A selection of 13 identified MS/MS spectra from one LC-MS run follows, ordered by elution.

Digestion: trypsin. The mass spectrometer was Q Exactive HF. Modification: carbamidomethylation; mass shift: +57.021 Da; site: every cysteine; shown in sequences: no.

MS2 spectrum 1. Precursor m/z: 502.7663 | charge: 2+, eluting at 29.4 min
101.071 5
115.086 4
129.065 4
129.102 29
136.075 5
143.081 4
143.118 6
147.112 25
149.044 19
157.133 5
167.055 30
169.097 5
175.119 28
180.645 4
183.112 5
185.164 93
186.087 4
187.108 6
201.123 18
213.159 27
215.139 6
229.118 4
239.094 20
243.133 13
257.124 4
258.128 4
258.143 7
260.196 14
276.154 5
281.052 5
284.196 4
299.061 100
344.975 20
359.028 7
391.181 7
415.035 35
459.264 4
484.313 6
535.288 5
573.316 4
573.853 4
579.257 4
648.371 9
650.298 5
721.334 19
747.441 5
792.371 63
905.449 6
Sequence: VIAAASTDEK - 0.99
Calculated monoisotopic mass: 1003.5186 Da | Intensity explained: 41% | Order taken from the database: S6-T7
Fragment matches: 129.102 -> y1-H2O; 147.112 -> y1; 185.164 -> a2; 213.159 -> b2; 258.143 -> y2-H2O; 276.154 -> y2; 284.196 -> b3; 391.181 -> y3; 579.257 -> y5; 650.298 -> y6; 721.334 -> y7; 792.371 -> y8; 905.449 -> y9

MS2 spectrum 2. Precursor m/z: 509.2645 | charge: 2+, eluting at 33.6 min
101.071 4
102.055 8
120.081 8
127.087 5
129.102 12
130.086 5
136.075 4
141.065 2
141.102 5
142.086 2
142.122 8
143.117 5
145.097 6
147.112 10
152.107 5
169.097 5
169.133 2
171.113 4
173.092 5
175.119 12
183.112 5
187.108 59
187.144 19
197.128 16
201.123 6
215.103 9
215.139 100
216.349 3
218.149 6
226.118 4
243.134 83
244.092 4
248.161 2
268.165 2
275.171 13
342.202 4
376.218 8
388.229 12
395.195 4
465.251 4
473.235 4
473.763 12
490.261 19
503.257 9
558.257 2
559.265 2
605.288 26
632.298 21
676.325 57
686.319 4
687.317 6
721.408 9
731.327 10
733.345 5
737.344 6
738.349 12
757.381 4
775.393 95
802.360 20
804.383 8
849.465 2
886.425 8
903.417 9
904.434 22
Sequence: LEVADNTGAK - 0.99
Calculated monoisotopic mass: 1016.5138 Da | Intensity explained: 58% | Order taken from the database: none
Fragment matches: 102.055 -> E immonium; 129.102 -> y1-H2O; 130.086 -> y1-NH3; 143.117 -> int VA-CO; 147.112 -> y1; 171.113 -> int VA; 201.123 -> y2-NH3; 215.139 -> a2; 218.149 -> y2; 243.134 -> b2; 275.171 -> y3; 342.202 -> b3; 376.218 -> y4; 473.235 -> y5-NH3; 490.261 -> y5; 605.288 -> y6; 676.325 -> y7; 757.381 -> y8-H2O; 775.393 -> y8; 886.425 -> y9-H2O; 904.434 -> y9

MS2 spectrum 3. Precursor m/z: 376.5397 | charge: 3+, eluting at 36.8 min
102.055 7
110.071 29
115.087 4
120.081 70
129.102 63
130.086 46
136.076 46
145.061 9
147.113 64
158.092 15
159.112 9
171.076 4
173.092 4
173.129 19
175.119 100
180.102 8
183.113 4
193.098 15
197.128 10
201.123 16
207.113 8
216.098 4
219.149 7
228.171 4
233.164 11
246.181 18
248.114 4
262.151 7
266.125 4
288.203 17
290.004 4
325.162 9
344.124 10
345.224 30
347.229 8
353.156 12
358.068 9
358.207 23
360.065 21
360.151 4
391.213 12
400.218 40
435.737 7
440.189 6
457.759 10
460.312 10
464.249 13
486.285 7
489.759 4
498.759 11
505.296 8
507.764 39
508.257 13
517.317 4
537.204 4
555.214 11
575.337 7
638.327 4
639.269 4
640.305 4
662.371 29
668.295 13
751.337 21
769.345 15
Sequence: LSGAHSDLTVK - 0.99
Calculated monoisotopic mass: 1126.5982 Da | Intensity explained: 45% | Order taken from the database: none
Fragment matches: 110.071 -> H immonium; 129.102 -> y1-H2O; 130.086 -> y1-NH3; 147.113 -> y1; 173.129 -> a2; 183.113 -> b2-H2O; 201.123 -> b2; 216.098 -> int SGA; 228.171 -> y2-H2O; 246.181 -> y2; 266.125 -> int GAH; 347.229 -> y3; 353.156 -> int SGAH; 391.213 -> y7-H2O^2; 400.218 -> y7^2; 435.737 -> y8^2; 460.312 -> y4; 464.249 -> y9^2; 498.759 -> y10-H2O^2; 507.764 -> y10^2; 575.337 -> y5; 640.305 -> a7; 662.371 -> y6; 668.295 -> b7

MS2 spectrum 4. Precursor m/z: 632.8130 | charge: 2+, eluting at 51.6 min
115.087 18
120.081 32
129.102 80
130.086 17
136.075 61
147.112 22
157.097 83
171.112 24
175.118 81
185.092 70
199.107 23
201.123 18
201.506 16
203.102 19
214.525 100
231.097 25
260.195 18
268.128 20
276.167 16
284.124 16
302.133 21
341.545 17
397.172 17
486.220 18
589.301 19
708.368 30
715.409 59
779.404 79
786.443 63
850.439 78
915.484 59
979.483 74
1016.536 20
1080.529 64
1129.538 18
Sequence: SPTEAATM[Oxidation]ALTR - 0.99
Calculated monoisotopic mass: 1263.6129 Da | Intensity explained: 70% | From protein: N(4)-(beta-N-acetylglucosaminyl)-L-asparaginase (AWC38_SpisGene6709, A0A2B4SJF1) | Order taken from the database: T7-L10
Fragment matches: 157.097 -> a2; 171.112 -> int PT-CO; 175.118 -> y1; 185.092 -> b2; 199.107 -> int PT; 203.102 -> int TE-CO; 231.097 -> int TE; 268.128 -> b3-H2O; 276.167 -> y2; 284.124 -> int TEA-H2O; 302.133 -> int TEA; 397.172 -> b4-H2O; 486.220 -> b5; 589.301 -> y11^2; 708.368 -> y6; 715.409 -> y7-CH4SO; 779.404 -> y7; 786.443 -> y8-CH4SO; 850.439 -> y8; 915.484 -> y9-CH4SO; 979.483 -> y9; 1016.536 -> y10-CH4SO; 1080.529 -> y10

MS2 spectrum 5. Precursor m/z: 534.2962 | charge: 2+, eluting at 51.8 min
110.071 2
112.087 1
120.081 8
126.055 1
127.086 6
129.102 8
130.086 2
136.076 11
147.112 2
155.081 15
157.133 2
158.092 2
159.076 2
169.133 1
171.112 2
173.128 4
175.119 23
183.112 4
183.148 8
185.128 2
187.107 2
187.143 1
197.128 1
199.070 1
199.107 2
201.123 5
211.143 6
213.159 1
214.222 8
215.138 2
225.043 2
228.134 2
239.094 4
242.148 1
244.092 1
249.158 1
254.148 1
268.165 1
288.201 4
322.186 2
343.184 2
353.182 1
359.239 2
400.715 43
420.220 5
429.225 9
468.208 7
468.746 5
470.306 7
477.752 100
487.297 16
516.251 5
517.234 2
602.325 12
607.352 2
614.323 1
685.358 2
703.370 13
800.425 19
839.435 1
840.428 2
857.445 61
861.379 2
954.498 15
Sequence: IPGPTDQALR - 0.99
Calculated monoisotopic mass: 1066.5771 Da | Intensity explained: 79% | From protein: A disintegrin and metalloproteinase with thrombospondin motifs 12 (Adamts12, A0A2B4RNX2) | Order taken from the database: none
Fragment matches: 112.087 -> R-NH3 immonium; 127.086 -> int PG-CO; 155.081 -> int PG; 157.133 -> int AL-CO; 158.092 -> y1-NH3; 171.112 -> int PT-CO; 175.119 -> y1; 183.148 -> a2; 185.128 -> int AL; 199.107 -> int PT; 211.143 -> b2; 244.092 -> int DQ; 268.165 -> b3; 288.201 -> y2; 343.184 -> y6-H2O^2; 353.182 -> int PGPT; 359.239 -> y3; 400.715 -> y7^2; 420.220 -> y8-H2O^2; 429.225 -> y8^2; 468.208 -> int PGPTD; 468.746 -> y9-H2O^2; 477.752 -> y9^2; 487.297 -> y4; 602.325 -> y5; 685.358 -> y6-H2O; 703.370 -> y6; 800.425 -> y7; 839.435 -> y8-H2O; 857.445 -> y8; 954.498 -> y9

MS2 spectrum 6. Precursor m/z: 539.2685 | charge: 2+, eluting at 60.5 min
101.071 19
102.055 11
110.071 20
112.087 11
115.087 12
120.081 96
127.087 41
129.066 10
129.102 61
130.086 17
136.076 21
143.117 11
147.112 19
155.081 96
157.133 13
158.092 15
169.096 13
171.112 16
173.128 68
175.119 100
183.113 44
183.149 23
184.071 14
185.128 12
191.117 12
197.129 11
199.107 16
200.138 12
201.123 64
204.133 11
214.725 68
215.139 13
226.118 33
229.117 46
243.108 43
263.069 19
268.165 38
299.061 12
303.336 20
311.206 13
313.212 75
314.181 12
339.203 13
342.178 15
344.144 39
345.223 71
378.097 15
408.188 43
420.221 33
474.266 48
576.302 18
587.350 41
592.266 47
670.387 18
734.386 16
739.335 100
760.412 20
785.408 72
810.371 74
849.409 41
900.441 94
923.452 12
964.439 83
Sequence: IDDM[Oxidation]IEGLR - 0.99
Calculated monoisotopic mass: 1076.5172 Da | Intensity explained: 32% | Order taken from the database: G7-L8
Fragment matches: 102.055 -> E immonium; 112.087 -> R-NH3 immonium; 158.092 -> y1-NH3; 175.119 -> y1; 201.123 -> a2; 229.117 -> b2; 344.144 -> b3; 345.223 -> y3; 378.097 -> int DDM[Oxidation]; 474.266 -> y4; 587.350 -> y5; 670.387 -> y6-CH4SO; 734.386 -> y6; 849.409 -> y7; 900.441 -> y8-CH4SO; 964.439 -> y8

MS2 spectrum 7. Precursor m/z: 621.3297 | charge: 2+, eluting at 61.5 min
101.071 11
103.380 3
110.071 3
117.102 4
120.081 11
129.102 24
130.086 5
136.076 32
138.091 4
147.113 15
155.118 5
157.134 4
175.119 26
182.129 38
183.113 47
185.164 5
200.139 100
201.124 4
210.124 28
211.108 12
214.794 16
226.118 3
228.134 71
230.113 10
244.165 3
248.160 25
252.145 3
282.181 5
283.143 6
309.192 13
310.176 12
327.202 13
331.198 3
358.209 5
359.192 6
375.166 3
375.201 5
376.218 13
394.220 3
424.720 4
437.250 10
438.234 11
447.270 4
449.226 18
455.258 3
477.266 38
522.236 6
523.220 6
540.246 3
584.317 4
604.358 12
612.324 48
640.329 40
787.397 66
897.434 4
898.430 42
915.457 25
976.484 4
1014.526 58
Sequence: QVVQFYTQTK - 0.99
Calculated monoisotopic mass: 1240.6452 Da | Intensity explained: 78% | Order taken from the database: Q1-V2
Fragment matches: 101.071 -> a1; 120.081 -> F immonium; 129.102 -> y1-H2O; 130.086 -> y1-NH3; 136.076 -> Y immonium; 147.113 -> y1; 200.139 -> a2; 210.124 -> b2-H2O; 211.108 -> b2-NH3; 228.134 -> b2; 230.113 -> int TQ; 248.160 -> y2; 309.192 -> b3-H2O; 310.176 -> b3-NH3; 327.202 -> b3; 358.209 -> y3-H2O; 359.192 -> y3-NH3; 375.201 -> int VQF; 376.218 -> y3; 437.250 -> b4-H2O; 438.234 -> b4-NH3; 449.226 -> y7-H2O^2; 455.258 -> b4; 477.266 -> y4; 540.246 -> int QFYT; 584.317 -> b5-H2O; 612.324 -> prec-H2O^2; 640.329 -> y5; 787.397 -> y6; 898.430 -> y7-NH3; 915.457 -> y7; 976.484 -> b8-H2O; 1014.526 -> y8

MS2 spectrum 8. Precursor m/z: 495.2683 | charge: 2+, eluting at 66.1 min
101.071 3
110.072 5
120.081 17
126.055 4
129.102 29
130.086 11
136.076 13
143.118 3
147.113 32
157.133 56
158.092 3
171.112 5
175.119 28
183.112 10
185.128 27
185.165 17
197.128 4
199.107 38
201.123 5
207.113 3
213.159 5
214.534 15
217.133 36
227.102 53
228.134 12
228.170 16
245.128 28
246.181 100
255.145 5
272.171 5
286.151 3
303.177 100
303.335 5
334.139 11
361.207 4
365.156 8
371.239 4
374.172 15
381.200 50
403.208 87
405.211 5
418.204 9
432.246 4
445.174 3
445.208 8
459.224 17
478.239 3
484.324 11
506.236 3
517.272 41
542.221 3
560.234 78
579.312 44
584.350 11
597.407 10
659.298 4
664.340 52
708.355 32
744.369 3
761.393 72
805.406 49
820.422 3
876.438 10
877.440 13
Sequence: LAPEFADVK - 0.99
Calculated monoisotopic mass: 988.5229 Da | Intensity explained: 47% | Order taken from the database: none
Fragment matches: 120.081 -> F immonium; 129.102 -> y1-H2O; 130.086 -> y1-NH3; 147.113 -> y1; 157.133 -> a2; 185.128 -> b2; 228.170 -> y2-H2O; 246.181 -> y2; 334.139 -> int FAD; 361.207 -> y3; 374.172 -> int PEF; 403.208 -> y7^2; 432.246 -> y4; 445.208 -> int APEF; 560.234 -> int PEFAD; 579.312 -> y5; 659.298 -> int PEFADV; 708.355 -> y6; 805.406 -> y7; 876.438 -> y8
Likely interfering peptide: AGVPFVDQR (2+, m/z 494.76): 175.119 -> y1; 228.134 -> b3; 303.177 -> y2; 418.204 -> y3; 517.272 -> y4; 664.340 -> y5; 761.393 -> y6

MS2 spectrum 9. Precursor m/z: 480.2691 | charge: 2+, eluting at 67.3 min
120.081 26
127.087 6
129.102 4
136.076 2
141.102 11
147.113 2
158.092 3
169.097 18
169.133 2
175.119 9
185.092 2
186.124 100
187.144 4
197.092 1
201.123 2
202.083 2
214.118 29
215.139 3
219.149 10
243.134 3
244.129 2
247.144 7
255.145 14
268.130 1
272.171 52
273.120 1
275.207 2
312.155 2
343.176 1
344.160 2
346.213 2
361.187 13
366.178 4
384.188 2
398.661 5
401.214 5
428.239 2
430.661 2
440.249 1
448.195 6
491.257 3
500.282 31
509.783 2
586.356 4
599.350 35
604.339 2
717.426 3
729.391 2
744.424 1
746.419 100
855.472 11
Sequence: NVFVVEPR - 0.99
Calculated monoisotopic mass: 958.5236 Da | Intensity explained: 79% | Order taken from the database: N1-V2
Fragment matches: 120.081 -> F immonium; 158.092 -> y1-NH3; 175.119 -> y1; 186.124 -> a2; 197.092 -> b2-NH3; 214.118 -> b2; 219.149 -> int VF-CO; 247.144 -> int VF; 255.145 -> y2-NH3; 272.171 -> y2; 343.176 -> b3-H2O; 344.160 -> b3-NH3; 346.213 -> int VFV; 361.187 -> b3; 384.188 -> y3-NH3; 401.214 -> y3; 500.282 -> y4; 599.350 -> y5; 729.391 -> y6-NH3; 746.419 -> y6

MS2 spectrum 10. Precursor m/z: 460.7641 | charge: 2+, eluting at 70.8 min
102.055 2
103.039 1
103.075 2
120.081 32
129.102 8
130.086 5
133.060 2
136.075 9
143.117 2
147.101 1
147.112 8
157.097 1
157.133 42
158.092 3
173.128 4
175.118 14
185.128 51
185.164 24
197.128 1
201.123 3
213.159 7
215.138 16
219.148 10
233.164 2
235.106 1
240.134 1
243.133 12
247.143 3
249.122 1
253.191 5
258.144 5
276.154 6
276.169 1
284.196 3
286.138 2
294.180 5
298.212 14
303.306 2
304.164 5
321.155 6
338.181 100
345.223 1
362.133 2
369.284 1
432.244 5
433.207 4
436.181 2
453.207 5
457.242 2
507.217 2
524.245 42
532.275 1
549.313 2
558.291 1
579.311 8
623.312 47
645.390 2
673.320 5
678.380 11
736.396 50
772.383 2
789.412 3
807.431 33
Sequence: LALVADYR - 0.99
Calculated monoisotopic mass: 919.5127 Da | Intensity explained: 70% | From protein: ADAM 17-like protease (Tace, A0A2B4SEW7) | Order taken from the database: none
Fragment matches: 136.075 -> Y immonium; 157.133 -> a2; 158.092 -> y1-NH3; 175.118 -> y1; 185.128 -> b2; 185.164 -> int LV-CO; 213.159 -> int LV; 284.196 -> int ALV; 286.138 -> int VAD; 298.212 -> b3; 321.155 -> y2-NH3; 338.181 -> y2; 436.181 -> y3-NH3; 453.207 -> y3; 507.217 -> y4-NH3; 524.245 -> y4; 623.312 -> y5; 736.396 -> y6; 807.431 -> y7

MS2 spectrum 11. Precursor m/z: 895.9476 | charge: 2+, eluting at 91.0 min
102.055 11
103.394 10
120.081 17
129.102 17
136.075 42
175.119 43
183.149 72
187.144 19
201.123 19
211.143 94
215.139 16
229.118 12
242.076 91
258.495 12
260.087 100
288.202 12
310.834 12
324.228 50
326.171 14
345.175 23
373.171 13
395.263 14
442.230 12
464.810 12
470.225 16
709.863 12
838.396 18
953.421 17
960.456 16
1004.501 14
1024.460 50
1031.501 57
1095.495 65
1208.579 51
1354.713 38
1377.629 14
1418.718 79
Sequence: DSGLPIIAADTM[Oxidation]AEAATK - 0.90
Calculated monoisotopic mass: 1789.8768 Da | Intensity explained: 77% | Order taken from the database: D1-G3, T11-K18
Fragment matches: 102.055 -> E immonium; 129.102 -> y1-H2O; 183.149 -> int LP-CO; 211.143 -> int LP; 242.076 -> b3-H2O; 260.087 -> b3; 324.228 -> int LPI; 345.175 -> a4; 373.171 -> b4; 395.263 -> int PIIA; 442.230 -> a5; 470.225 -> b5; 709.863 -> y14^2; 838.396 -> y8; 953.421 -> y9; 960.456 -> y10-CH4SO; 1024.460 -> y10; 1031.501 -> y11-CH4SO; 1095.495 -> y11; 1208.579 -> y12; 1354.713 -> y14-CH4SO; 1418.718 -> y14

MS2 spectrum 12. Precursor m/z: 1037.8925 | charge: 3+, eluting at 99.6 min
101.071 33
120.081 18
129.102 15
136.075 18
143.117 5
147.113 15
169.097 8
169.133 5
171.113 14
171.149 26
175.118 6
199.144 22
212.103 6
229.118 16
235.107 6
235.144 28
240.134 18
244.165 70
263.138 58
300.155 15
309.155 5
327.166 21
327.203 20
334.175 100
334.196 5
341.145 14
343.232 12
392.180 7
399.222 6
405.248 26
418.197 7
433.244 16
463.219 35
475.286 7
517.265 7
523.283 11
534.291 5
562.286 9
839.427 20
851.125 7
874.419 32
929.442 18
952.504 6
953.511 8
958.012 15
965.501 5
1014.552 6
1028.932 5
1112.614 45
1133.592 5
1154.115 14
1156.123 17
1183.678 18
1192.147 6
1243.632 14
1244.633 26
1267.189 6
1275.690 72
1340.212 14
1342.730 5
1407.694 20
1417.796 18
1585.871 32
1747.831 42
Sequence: VYAVEPAASPVISGGQPAPHPIQGIGAGFVPK - 0.90
Calculated monoisotopic mass: 3110.6553 Da | Intensity explained: 68% | Order taken from the database: V1-Y2, P6-A8, P10-V11, S13-Q16, P17-A18, P19-H20, P21-F29
Fragment matches: 101.071 -> Q immonium; 120.081 -> F immonium; 129.102 -> y1-H2O; 136.075 -> Y immonium; 143.117 -> int AV-CO; 147.113 -> y1; 169.097 -> int PA; 171.113 -> int AV; 229.118 -> int VE; 235.107 -> int YA; 235.144 -> a2; 240.134 -> int PAA; 244.165 -> y2; 263.138 -> b2; 300.155 -> int AVE; 327.166 -> int PAAS; 334.175 -> b3; 343.232 -> y3; 405.248 -> a4; 433.244 -> b4; 463.219 -> int YAVE; 523.283 -> int PAASPV; 534.291 -> a5; 562.286 -> b5; 958.012 -> y20^2; 1014.552 -> y21^2; 1112.614 -> y23^2; 1156.123 -> y24^2; 1183.678 -> y12; 1267.189 -> y27-NH3^2; 1275.690 -> y27^2; 1340.212 -> y28^2; 1417.796 -> y14; 1585.871 -> y16

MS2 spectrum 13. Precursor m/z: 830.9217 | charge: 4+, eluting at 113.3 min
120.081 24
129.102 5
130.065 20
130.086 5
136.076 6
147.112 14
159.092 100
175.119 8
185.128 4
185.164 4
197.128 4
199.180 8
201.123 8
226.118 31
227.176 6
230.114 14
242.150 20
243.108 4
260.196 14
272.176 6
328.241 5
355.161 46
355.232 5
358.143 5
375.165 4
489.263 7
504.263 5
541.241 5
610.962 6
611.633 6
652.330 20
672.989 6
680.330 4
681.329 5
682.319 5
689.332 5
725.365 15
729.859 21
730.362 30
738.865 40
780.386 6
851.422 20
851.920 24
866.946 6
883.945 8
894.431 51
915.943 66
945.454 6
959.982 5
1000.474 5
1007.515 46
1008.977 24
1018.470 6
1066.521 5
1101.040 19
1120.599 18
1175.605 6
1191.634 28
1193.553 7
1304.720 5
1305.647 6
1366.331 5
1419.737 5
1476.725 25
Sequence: IPNTHLVM[Oxidation]HGSSSVPQEWLAIINQYGGDIK - 0.90
Calculated monoisotopic mass: 3319.6659 Da | Intensity explained: 79% | Order taken from the database: I1-S13, P15-Q16, G26-D28
Fragment matches: 129.102 -> y1-H2O; 130.086 -> y1-NH3; 136.076 -> Y immonium; 147.112 -> y1; 159.092 -> W immonium; 185.128 -> int LA; 197.128 -> int VP; 199.180 -> int II-CO; 226.118 -> int PQ; 227.176 -> int II; 243.108 -> int NQ; 260.196 -> y2; 355.161 -> int PQE; 489.263 -> y5; 504.263 -> y9^2; 541.241 -> int PQEW; 610.962 -> b17^3; 652.330 -> y6; 672.989 -> b18^3; 680.330 -> b13-H2O^2; 689.332 -> b13^2; 725.365 -> int PQEWLA; 729.859 -> b14-H2O^2; 730.362 -> b14-H2O^2+i; 738.865 -> b14^2; 780.386 -> y7; 851.422 -> b16^2; 851.920 -> b16^2+i; 894.431 -> y8; 915.943 -> b17^2; 1000.474 -> b18-NH3^2; 1007.515 -> y9; 1008.977 -> b18^2; 1101.040 -> b20^2; 1120.599 -> y10; 1191.634 -> y11; 1304.720 -> y12; 1476.725 -> b14